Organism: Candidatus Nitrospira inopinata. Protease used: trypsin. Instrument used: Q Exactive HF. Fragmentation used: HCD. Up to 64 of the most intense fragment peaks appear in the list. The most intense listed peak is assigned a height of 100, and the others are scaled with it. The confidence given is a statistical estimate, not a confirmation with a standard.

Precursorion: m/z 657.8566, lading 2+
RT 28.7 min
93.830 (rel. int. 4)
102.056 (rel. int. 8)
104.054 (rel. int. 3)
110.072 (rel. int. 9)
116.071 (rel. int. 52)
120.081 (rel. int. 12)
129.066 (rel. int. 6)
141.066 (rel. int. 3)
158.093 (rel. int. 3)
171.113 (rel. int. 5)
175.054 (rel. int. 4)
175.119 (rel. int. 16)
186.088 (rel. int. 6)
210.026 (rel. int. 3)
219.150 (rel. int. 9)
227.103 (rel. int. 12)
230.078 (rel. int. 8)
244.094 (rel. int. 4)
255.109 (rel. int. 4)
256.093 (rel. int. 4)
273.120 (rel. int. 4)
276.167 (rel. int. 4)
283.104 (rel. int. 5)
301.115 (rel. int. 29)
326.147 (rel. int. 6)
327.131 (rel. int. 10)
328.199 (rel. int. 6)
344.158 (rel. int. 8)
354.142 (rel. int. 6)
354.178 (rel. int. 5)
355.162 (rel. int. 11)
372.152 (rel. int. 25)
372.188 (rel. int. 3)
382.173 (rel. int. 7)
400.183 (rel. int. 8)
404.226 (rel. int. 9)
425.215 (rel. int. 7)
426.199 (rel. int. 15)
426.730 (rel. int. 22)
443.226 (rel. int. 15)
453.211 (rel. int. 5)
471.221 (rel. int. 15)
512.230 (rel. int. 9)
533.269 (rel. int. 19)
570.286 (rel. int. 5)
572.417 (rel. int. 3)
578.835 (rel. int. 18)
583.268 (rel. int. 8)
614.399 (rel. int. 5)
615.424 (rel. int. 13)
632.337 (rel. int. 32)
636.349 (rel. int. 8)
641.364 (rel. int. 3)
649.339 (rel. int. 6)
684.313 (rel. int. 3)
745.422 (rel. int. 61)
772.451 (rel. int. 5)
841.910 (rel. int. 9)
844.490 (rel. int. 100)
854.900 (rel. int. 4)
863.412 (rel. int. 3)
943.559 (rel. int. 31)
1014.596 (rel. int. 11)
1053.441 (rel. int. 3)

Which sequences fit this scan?
AGGDAVVLVEQTR
Chance of being right: 99%

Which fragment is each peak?
844.490 y7
745.422 y6
632.337 y5
943.559 y8
301.115 b4
372.152 b5
533.269 y4
175.119 y1
471.221 b6
443.226 a6
1014.596 y9
404.226 y3
102.056 Imm-E
230.078 internal-GGD
344.158 a5
354.142 b5-H2O
649.339 prec-NH3^2
129.066 b2
186.088 b3
171.113 internal-AV
453.211 b6-H2O
283.104 b4-H2O
570.286 b7
244.094 internal-GDA
276.167 y2
273.120 a4
158.093 a3

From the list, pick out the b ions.
b2, b3, b4, b5, b6 and b7.